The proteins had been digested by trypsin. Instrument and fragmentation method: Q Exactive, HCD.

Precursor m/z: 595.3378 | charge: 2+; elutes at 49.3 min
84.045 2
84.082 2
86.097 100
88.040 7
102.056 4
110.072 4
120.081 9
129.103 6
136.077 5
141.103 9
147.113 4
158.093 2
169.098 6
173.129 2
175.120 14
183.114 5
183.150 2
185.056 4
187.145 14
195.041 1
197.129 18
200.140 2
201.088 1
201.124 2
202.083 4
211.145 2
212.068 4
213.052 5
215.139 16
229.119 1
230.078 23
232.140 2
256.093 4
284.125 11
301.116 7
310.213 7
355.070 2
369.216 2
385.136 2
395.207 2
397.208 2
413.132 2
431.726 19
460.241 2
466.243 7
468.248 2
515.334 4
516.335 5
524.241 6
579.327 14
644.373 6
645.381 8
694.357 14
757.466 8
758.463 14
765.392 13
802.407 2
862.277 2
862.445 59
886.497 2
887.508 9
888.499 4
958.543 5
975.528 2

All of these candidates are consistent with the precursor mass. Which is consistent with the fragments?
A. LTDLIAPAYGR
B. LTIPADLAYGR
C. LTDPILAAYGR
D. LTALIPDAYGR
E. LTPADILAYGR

Select B (LTIPADLAYGR). Matches (b and y ions) = 7 for A, 11 for B, 7 for C, 7 for D and 8 for E.

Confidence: firm, 99%
Labelled peaks:
86.097	imm. L/I
88.040	imm. D
136.077	imm. Y
141.103	internal PA-CO
158.093	y1-NH3+
169.098	internal PA
175.120	y1+
183.150	internal IP-CO
187.145	a2+
197.129	b2-H2O+
201.124	internal DL-CO
211.145	internal IP
215.139	b2+
229.119	internal DL
232.140	y2+
284.125	internal PAD
310.213	b3-H2O+
395.207	y3+
397.208	internal IPAD
431.726	y8++
466.243	y4+
468.248	internal PADLA
579.327	y5+
694.357	y6+
765.392	y7+
862.445	y8+
975.528	y9+